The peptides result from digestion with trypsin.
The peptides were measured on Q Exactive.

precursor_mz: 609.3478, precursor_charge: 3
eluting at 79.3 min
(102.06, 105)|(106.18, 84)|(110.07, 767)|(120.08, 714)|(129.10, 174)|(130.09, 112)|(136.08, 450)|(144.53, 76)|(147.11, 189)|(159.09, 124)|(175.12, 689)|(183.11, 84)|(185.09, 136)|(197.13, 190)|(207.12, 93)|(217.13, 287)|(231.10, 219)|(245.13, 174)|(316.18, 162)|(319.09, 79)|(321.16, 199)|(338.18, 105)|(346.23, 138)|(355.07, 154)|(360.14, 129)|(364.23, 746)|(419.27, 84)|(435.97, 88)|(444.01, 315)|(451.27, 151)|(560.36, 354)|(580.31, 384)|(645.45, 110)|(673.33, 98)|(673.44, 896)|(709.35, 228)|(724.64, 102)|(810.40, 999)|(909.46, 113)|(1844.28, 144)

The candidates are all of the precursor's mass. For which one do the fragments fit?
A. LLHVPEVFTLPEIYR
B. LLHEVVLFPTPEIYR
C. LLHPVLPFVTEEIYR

Candidate C. The b and y ion matches total 6 for A, 5 for B and 10 for C.

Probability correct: 0.99
Peak assignments: 102.06 is immonium E | 110.07 is immonium H | 120.08 is immonium F | 136.08 is immonium Y | 175.12 is y1 | 197.13 is internal PV | 217.13 is internal PF-CO | 231.10 is internal TE | 245.13 is internal PF | 321.16 is y2-NH3 | 338.18 is y2 | 346.23 is b3-H2O | 360.14 is internal TEE | 364.23 is b3 | 451.27 is y3 | 560.36 is b5 | 580.31 is y4 | 645.45 is a6 | 673.44 is b6 | 709.35 is y5 | 810.40 is y6 | 909.46 is y7